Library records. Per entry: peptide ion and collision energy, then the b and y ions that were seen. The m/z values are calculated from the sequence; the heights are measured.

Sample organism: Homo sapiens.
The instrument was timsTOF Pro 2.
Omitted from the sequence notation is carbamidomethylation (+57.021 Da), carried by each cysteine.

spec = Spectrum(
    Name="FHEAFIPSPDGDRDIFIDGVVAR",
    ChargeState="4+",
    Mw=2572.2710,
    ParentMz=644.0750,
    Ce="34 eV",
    mz=[485.214,616.341,632.283,716.881,729.425,745.367,822.921,914.963,1026.504],
    h=[589,1000,565,357,60,506,738,482,447],
    ann=["b4","y6","b5","y13++","y7","b6","y15++","y17++","b9"]
)

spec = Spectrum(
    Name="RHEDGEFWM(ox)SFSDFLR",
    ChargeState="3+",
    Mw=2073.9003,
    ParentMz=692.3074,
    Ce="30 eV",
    mz=[362.654,392.703,435.271,436.188,436.219,529.228,538.237,550.298,602.746,602.776,637.330,646.262,724.301,784.399,871.369,871.431,894.360,1018.466,1057.449,1204.484,1204.546],
    h=[506,238,528,623,487,215,604,279,490,389,543,993,374,430,283,1000,400,385,366,204,196],
    ann=["b6++","y6++","y3","b7++","y7++","b8++","b4","y4","b9++","y9++","y5","b10++","b6","y6","b7","y7","b14++","y8","b8","b9","y9"]
)

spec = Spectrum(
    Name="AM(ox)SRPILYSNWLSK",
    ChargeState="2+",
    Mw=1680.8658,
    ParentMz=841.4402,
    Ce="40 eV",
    mz=[647.351,672.350,734.383,785.434,948.497,1149.572,1220.667,1448.735,1535.767],
    h=[631,268,631,280,732,417,1000,631,220],
    ann=["y5","b6","y6","b7","b8","b10","y10","b12","b13"]
)